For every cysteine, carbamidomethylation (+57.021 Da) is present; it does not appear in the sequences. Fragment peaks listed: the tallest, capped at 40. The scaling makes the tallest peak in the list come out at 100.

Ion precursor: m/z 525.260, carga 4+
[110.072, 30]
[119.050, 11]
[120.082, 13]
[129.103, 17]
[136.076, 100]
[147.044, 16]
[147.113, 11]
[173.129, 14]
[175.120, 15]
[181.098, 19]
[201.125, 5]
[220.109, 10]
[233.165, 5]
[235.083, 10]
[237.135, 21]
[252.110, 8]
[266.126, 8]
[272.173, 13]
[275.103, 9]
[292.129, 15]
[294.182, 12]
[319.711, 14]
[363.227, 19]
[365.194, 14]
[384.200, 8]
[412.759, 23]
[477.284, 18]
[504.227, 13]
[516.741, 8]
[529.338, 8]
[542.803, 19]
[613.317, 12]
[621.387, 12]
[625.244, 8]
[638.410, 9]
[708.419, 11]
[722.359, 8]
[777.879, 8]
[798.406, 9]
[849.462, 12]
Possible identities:
- (ac)-YQVHQGVCMEVSPLRPR	probable, 90%
Modifications: acetylation on the N-terminus; Intensity explained: 54%; Protein match: rRNA methyltransferase 1, mitochondrial (MRM1, Q6IN84); Residues: 113-129; Order taken from the database: Y1-C8, P13-R15
Interpreted peaks:
* 110.072 = imm(H)
* 136.076 = imm(Y)
* 175.120 = y1
* 237.135 = internal-VH
* 266.126 = internal-HQ
* 272.173 = y2
* 319.711 = y5++
* 363.227 = y6++
* 365.194 = internal-QVH
* 412.759 = y7++
* 477.284 = y8++
* 542.803 = y9++
* 621.387 = y5-NH3
* 638.410 = y5
* 708.419 = y6-NH3

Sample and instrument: Source species: Homo sapiens. The proteins had been digested by trypsin. Fragmentation = HCD.